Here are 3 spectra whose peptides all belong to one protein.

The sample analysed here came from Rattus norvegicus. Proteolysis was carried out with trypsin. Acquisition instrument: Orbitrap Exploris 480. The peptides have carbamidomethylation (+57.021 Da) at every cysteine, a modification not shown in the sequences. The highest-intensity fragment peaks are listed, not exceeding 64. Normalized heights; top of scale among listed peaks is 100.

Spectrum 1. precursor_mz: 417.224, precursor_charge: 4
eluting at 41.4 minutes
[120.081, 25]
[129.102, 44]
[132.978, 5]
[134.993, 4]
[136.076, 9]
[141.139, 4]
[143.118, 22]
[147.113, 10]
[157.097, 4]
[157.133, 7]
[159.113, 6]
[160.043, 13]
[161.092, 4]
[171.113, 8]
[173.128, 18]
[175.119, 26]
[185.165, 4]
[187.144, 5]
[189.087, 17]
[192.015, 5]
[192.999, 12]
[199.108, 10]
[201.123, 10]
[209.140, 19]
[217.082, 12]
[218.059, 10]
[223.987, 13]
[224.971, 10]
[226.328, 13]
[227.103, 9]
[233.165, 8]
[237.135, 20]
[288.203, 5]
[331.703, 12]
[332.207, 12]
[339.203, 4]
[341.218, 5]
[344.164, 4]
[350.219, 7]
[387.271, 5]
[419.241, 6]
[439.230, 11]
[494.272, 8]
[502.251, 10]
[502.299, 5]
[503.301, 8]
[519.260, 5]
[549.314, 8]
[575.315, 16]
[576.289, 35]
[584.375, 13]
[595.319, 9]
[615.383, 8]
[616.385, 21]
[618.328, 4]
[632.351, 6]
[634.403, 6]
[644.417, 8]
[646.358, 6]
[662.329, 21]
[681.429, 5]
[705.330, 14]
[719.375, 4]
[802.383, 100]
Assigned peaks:
mz,ion
175.12,y1 +R
439.23,y3 +TY
576.29,y4 +H
705.33,y5 +E
802.38,y6 +P
237.14,b2 +HV
350.22,b3 +L
494.27,b5 +SG
595.32,b6 +T
344.16,y5-H2O^2+
332.21,b3-H2O
419.24,b4-H2O
209.14,a2
136.08,imm. Y
Candidate sequences: {"HVLSGTLGVPEHTYR": 0.99}

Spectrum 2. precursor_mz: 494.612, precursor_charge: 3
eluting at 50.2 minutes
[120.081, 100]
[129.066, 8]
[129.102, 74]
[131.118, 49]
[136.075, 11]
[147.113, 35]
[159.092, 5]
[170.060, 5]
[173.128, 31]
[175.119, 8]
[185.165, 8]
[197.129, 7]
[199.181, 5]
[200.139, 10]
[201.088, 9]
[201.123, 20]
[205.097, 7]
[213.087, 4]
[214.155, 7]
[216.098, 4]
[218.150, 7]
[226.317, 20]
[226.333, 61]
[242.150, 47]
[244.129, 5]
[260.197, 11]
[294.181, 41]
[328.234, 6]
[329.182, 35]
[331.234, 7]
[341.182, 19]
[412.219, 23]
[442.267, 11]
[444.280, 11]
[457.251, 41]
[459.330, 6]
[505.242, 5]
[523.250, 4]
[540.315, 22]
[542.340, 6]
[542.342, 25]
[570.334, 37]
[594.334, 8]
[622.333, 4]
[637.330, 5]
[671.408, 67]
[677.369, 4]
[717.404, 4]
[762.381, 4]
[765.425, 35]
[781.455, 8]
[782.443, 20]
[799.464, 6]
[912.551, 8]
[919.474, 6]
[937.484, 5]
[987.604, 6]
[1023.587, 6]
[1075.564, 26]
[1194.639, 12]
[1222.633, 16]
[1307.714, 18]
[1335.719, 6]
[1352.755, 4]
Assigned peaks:
mz,ion
147.11,y1 +K
260.20,y2 +I
765.43,y6
457.25,b4
570.33,b5 +L
717.40,b6 +F
1075.56,b9 +SDR
1222.63,b10 +F
1335.72,b11 +I
129.10,y1-H2O
542.34,a5
1194.64,a10
1307.71,a11
120.08,imm. F
Candidate sequences: {"SRVNLFSDRFIK": 0.99}
Likely also present: LQSLQLQPDKAKL/3 at m/z 494.63, with b2 242.15, b3 329.18, y3 331.23, b4 442.27, y4 459.33, y6 671.41, y7 799.46, y8 912.55

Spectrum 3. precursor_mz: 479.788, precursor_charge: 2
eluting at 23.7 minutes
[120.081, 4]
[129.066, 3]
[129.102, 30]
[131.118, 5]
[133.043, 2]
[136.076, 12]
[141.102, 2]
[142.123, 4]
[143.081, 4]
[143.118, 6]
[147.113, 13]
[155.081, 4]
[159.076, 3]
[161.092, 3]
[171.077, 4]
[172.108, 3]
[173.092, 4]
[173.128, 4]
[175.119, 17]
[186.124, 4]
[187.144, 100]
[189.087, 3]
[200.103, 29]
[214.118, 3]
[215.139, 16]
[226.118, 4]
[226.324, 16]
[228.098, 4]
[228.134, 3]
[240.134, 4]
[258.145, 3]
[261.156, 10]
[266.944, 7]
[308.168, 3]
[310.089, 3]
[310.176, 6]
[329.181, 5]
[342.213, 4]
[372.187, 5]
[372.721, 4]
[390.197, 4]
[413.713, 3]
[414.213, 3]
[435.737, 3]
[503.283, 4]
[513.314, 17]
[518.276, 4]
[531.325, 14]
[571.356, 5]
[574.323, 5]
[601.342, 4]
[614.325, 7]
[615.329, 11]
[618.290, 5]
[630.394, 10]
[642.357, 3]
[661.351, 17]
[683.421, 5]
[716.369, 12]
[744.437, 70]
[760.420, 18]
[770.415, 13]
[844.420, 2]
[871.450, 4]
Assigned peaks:
mz,ion
147.11,y1 +K
531.33,y4 +IRD
630.39,y5 +V
744.44,y6 +N
372.72,y6^2+
215.14,b2 +TI
329.18,b3 +N
129.10,y1-H2O
513.31,y4-H2O
187.14,a2
186.12,internal-NV-CO
214.12,internal-NV
228.13,internal-IN
Candidate sequences: {"TINVIRDK": 0.90}
Likely also present: AQVSALENK/2 at m/z 480.26, with b2 200.10, y2 261.16, y3 390.20, y4 503.28, y5 574.32, y6 661.35, y7 760.42

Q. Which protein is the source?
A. Thy-1 membrane glycoprotein (Thy1, P01830).

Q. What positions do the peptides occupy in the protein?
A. HVLSGTLGVPEHTYR (61-75), SRVNLFSDRFIK (76-87), TINVIRDK (119-126).

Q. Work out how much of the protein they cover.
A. 22%, that is 35 of 161 residues.